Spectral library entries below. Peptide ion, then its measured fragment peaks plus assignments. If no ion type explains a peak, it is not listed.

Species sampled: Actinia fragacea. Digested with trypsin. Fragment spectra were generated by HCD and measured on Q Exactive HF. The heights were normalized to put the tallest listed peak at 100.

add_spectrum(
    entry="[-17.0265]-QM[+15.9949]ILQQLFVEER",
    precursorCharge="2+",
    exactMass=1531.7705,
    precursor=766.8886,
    msms=[(175.118, 12.49, "y1"), (242.148, 16.05, "LQ internal"), (259.073, 54.74, "b2"), (304.160, 27.05, "y2"), (344.162, 53.17, "a3"), (372.157, 100.00, "b3"), (433.201, 35.72, "y3"), (457.244, 16.37, "a4"), (485.241, 35.33, "b4"), (515.767, 15.67, "y8-H2O++"), (532.270, 24.65, "y4"), (679.335, 53.81, "y5"), (741.353, 15.22, "b6"), (792.422, 56.74, "y6"), (854.437, 18.70, "b7"), (903.450, 9.97, "y7-NH3"), (920.479, 80.62, "y7"), (1031.505, 22.74, "y8-NH3"), (1048.535, 66.94, "y8"), (1161.616, 26.25, "y9")]
)
Confidence in the match: very high, 99%

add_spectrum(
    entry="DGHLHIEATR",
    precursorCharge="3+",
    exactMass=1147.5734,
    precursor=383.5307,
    msms=[(102.055, 22.50, "immonium E"), (110.071, 81.74, "immonium H"), (112.087, 7.52, "immonium R-NH3"), (145.060, 8.91, "a2"), (158.092, 9.83, "y1-NH3"), (173.091, 6.87, "AT internal"), (175.118, 45.53, "y1"), (195.087, 10.46, "GH internal"), (215.138, 10.36, "IE-CO internal"), (223.154, 16.61, "HL-CO internal"), (243.133, 7.40, "IE internal"), (251.149, 29.20, "HL internal"), (259.138, 9.55, "y2-NH3"), (276.166, 7.09, "y2"), (280.631, 11.44, "b5++"), (292.103, 8.14, "b3-H2O"), (308.170, 8.13, "GHL internal"), (310.113, 26.51, "b3"), (326.181, 12.92, "y8+++"), (345.189, 7.57, "y9+++"), (347.202, 57.32, "y3"), (363.696, 16.64, "y6++"), (395.201, 6.54, "a4"), (420.239, 7.31, "y7++"), (423.196, 21.15, "b4"), (445.229, 7.89, "GHLH internal"), (451.228, 7.98, "HIEA internal"), (458.234, 16.21, "y4-H2O"), (476.244, 100.00, "y4"), (532.260, 16.17, "a5"), (560.254, 30.32, "b5"), (589.327, 41.11, "y5"), (726.385, 15.08, "y6")]
)
Confidence in the match: very high, 99%

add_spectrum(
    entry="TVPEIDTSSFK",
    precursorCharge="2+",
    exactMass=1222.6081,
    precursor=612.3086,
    msms=[(102.055, 16.02, "immonium E"), (120.081, 51.32, "immonium F"), (129.102, 60.64, "y1-H2O"), (130.086, 18.95, "y1-NH3"), (147.112, 39.31, "y1"), (173.128, 100.00, "a2"), (197.128, 9.64, "VP internal"), (199.107, 32.03, "PE-CO internal"), (201.123, 38.70, "b2"), (215.138, 15.00, "EI-CO internal"), (227.102, 56.01, "PE internal"), (229.117, 18.12, "ID internal"), (243.133, 15.23, "EI internal"), (294.179, 9.82, "y2"), (340.185, 10.35, "PEI internal"), (381.211, 8.47, "y3"), (455.211, 11.94, "y8-NH3++"), (512.251, 83.84, "y9++"), (569.289, 13.18, "y5"), (637.320, 10.63, "b6-H2O"), (684.315, 22.92, "y6"), (797.403, 57.81, "y7"), (926.443, 32.25, "y8"), (1023.494, 50.49, "y9")]
)
Confidence in the match: very high, 99%